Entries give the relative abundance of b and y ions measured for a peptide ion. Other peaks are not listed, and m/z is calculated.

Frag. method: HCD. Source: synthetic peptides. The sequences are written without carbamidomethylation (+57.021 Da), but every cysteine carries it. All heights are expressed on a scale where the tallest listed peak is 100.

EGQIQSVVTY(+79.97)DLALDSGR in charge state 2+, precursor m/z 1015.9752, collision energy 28
175.119 4 y1
315.130 46 b3
319.172 23 y3
428.214 14 b4
434.199 18 y4
547.283 17 y5
556.273 9 b5
618.321 18 y6
643.305 3 b6
645.292 3 y11^2
731.405 11 y7
742.373 7 b7
841.441 7 b8
846.432 9 y8
1089.461 17 y9
1190.509 56 y10
1289.577 100 y11
1388.646 28 y12
1475.678 59 y13

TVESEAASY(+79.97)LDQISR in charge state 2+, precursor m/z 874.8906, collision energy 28
175.119 6 y1
201.123 40 b2
262.151 27 y2
330.166 20 b3
375.235 15 y3
417.198 5 b4
503.294 21 y4
531.237 3 y8^2
546.241 8 b5
566.755 6 y9^2
602.274 5 y10^2
617.278 9 b6
618.321 21 y5
666.795 2 y11^2
688.315 7 b7
710.311 2 y12^2
731.405 28 y6
774.833 6 y13^2
775.347 3 b8
974.434 29 y7
1018.377 2 b9
1061.466 96 y8
1132.503 100 y9
1203.541 77 y10
1332.583 13 y11
1419.615 35 y12
1548.658 13 y13

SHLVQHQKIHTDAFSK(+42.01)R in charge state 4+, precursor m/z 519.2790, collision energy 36
175.119 21 y1
225.098 100 b2
338.182 45 b3
432.257 59 y3
437.251 23 b4
475.585 5 b12^3
502.251 21 y8^2
565.309 19 b5
579.325 63 y4
617.339 14 y15^3
650.362 75 y5
755.400 15 y12^2
765.389 54 y6
866.437 38 y7
1003.496 16 y8
1116.580 6 y9

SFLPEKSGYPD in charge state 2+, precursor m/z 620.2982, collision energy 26
231.098 42 y2
235.108 64 b2
348.192 15 b3
446.706 51 y8^2
503.248 20 y9^2
666.309 4 y6
795.352 4 y7
846.436 2 b8
892.405 100 y8
1005.489 10 y9
1009.499 16 b9

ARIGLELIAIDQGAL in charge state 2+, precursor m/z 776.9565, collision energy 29
132.102 24 y1
203.139 14 y2
228.146 2 b2
260.160 12 y3
377.235 7 b7^2
388.219 13 y4
433.777 22 b8^2
469.295 37 b9^2
503.246 16 y5
511.335 6 b5
525.837 13 b10^2
583.351 7 b11^2
616.330 7 y6
640.378 20 b6
647.380 5 b12^2
675.891 68 b13^2
687.367 10 y7
711.409 12 b14^2
753.462 35 b7
800.451 5 y8
866.546 100 b8
937.583 85 b9
1050.667 92 b10
1165.694 45 b11
1293.753 22 b12
1350.774 14 b13
1421.811 6 b14

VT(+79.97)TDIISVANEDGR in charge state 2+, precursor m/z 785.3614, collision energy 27
232.140 1 y2
497.164 1 b4
590.253 2 y5
610.248 1 b5
661.290 7 y6
735.827 100 y13^2
760.358 3 y7
847.390 15 y8
960.474 10 y9
1073.559 2 y10
1188.585 1 y11
1289.633 1 y12

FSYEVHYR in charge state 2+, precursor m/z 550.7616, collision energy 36
175.119 38 y1
235.108 23 b2
287.658 10 y4^2
338.182 41 y2
352.180 5 y5^2
398.171 2 b3
433.711 14 y6^2
475.241 71 y3
477.227 7 y7^2
527.214 3 b4
574.310 100 y4
703.352 92 y5
866.416 78 y6
953.448 75 y7

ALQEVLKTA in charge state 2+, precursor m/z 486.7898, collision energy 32
185.128 78 b2
191.103 56 y2
266.179 5 y5^2
313.187 32 b3
319.198 100 y3
394.729 5 y7^2
432.282 51 y4
442.230 19 b4
531.350 34 y5
541.298 18 b5
654.382 5 b6
660.393 52 y6
788.451 43 y7
883.525 6 b8

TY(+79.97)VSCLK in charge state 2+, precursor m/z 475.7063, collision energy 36
147.113 43 y1
260.197 42 y2
345.085 100 b2
420.228 40 y3
444.153 26 b3
507.260 91 y4
531.185 8 b4
606.328 82 y5
849.358 41 y6

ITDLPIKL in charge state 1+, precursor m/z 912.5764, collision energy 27
260.197 32 y2
330.166 24 b3
373.281 5 y3
443.250 16 b4
470.334 100 y4
540.303 25 b5
583.418 34 y5
653.387 10 b6
698.445 7 y6
781.482 17 b7
799.492 12 y7

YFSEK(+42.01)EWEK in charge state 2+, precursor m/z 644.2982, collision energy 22
147.113 6 y1
276.155 6 y2
311.139 36 b2
398.171 5 b3
462.235 7 y3
489.232 9 y7^2
527.214 2 b4
562.767 9 y8^2
591.277 6 y4
697.319 2 b5
761.383 11 y5
826.362 3 b6
890.425 10 y6
977.457 100 y7
1012.441 3 b7
1124.526 10 y8
1141.484 5 b8

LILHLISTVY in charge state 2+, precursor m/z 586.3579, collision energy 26
182.081 100 y1
227.175 4 b2
281.150 19 y2
352.247 2 b6^2
382.197 1 y3
446.287 5 b8^2
469.229 3 y4
477.318 6 b4
495.821 2 b9^2
590.402 16 b5
703.487 31 b6
790.519 13 b7
891.566 33 b8
945.540 3 y8
990.635 25 b9

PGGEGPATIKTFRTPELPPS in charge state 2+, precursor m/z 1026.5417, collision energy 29
203.103 16 y2
300.155 100 y3
341.146 8 b4
639.335 4 y6
780.389 8 b9
820.426 20 b16^2
856.473 12 y16^2
876.968 44 b17^2
896.484 8 y8
908.484 4 b10
925.494 24 b18^2
974.020 4 b19^2
1043.552 8 y9
1144.600 12 y10
1272.695 20 y11
1385.779 8 y12
1639.844 4 b16
1752.928 20 b17